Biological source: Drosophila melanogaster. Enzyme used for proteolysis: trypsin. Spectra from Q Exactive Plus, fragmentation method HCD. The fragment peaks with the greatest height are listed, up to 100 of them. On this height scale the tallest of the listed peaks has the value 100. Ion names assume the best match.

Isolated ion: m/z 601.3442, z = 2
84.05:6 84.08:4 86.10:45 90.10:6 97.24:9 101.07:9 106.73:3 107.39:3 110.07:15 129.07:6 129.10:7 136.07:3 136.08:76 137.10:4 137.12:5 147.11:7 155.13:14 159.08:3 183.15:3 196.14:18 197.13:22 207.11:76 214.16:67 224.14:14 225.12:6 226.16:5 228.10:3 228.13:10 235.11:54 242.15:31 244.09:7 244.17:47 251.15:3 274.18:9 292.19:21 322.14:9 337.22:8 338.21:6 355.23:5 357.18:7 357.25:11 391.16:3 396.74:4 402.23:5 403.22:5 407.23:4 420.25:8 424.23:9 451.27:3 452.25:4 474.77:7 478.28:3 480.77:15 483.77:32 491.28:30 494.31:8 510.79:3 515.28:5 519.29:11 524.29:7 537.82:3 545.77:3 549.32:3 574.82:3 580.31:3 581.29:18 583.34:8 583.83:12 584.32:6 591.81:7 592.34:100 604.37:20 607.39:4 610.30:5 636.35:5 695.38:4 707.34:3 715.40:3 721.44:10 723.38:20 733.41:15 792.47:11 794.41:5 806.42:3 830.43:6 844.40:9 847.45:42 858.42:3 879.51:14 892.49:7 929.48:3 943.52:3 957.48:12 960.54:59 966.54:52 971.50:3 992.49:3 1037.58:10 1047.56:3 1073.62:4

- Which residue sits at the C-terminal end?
  That is lysine (K).

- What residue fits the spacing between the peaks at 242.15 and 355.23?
  The observed gap, 113.08, agrees with the residue mass of leucine or isoleucine (L/I), 113.08.

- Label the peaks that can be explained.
  155.13 y1 +K[Label:13C(6)15N(2)], 292.19 y2 +H, 420.25 y3 +Q, 491.28 y4 +A, 604.37 y5 +I, 733.41 y6 +E, 847.45 y7 +N, 424.23 y7^2+, 960.54 y8 +L, 480.77 y8^2+, 1073.62 y9 +I, 242.15 b2 +QI, 355.23 b3 +L, 1047.56 b9, 524.29 b9^2+, 137.12 y1-18, 274.18 y2-18, 402.23 y3-18, 403.22 y3-17, 715.40 y6-18, 830.43 y7-17, 224.14 b2-18, 225.12 b2-17, 337.22 b3-18, 338.21 b3-17, 451.27 b4-18, 452.25 b4-17, 580.31 b5-18, 581.29 b5-17, 892.49 b8-18, 515.28 b9-18^2+, 101.07 a1, 214.16 a2, 592.34 precursor-18^2+, 228.13 internal LN, 244.09 internal NE, 357.18 internal LNE, 84.05 immonium E-18, 86.10 immonium L/I, 110.07 immonium H

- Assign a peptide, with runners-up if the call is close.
  QILNEIAQHK[Label:13C(6)15N(2)] (99%)

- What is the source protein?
  Protein peanut (pnut, P40797), residues 303 to 312.

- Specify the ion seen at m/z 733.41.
  Peak m/z 733.41 -> y6: the last 6 residues (EIAQHK), charge 1+.